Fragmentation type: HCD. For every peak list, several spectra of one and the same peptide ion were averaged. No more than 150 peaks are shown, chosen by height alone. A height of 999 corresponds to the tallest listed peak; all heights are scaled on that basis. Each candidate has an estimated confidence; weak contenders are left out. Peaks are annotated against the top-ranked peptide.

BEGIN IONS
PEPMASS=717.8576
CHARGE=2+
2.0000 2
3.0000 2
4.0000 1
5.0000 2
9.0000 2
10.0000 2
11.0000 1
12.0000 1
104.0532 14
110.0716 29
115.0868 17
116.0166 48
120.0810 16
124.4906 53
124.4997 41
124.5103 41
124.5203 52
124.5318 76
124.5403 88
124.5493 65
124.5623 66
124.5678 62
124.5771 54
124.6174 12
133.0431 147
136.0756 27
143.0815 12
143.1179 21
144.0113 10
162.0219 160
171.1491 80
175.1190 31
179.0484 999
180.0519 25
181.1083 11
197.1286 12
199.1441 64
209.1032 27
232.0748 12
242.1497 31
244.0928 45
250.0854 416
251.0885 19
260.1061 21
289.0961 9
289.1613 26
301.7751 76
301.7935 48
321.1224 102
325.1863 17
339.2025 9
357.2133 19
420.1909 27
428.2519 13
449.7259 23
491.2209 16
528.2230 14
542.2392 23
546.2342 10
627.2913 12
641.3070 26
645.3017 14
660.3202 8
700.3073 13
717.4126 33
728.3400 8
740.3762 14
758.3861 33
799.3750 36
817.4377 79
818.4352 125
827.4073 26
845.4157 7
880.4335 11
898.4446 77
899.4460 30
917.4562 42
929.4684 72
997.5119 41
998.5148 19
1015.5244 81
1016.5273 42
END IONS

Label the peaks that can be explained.
y1 +C(cam) (179.05), y2 +A (250.09), y3 +A (321.12), y4 +V (420.19), b2 +VV (199.14), b4 +GT (357.21), b7 +GC(cam)A (645.30), b8 +L (758.39), b9 +S (845.42), b11 +AV (1015.52), y2-18 (232.07), b4-18 (339.20), b7-18 (627.29), b8-18 (740.38), b9-18 (827.41), b10-18 (898.44), b11-18 (997.51), a2 (171.15), internal AA-28 (115.09), internal AA (143.08), internal VAA (242.15), internal GC(cam)A (289.10), imm. C(cam) (133.04), y1+i (180.05), y2+i (251.09), b10-18+i (899.45), b11-18+i (998.51), b11+i (1016.53)

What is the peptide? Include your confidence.
#1 VVGTGC(cam)ALSAVVAAC(cam)	secure, 99%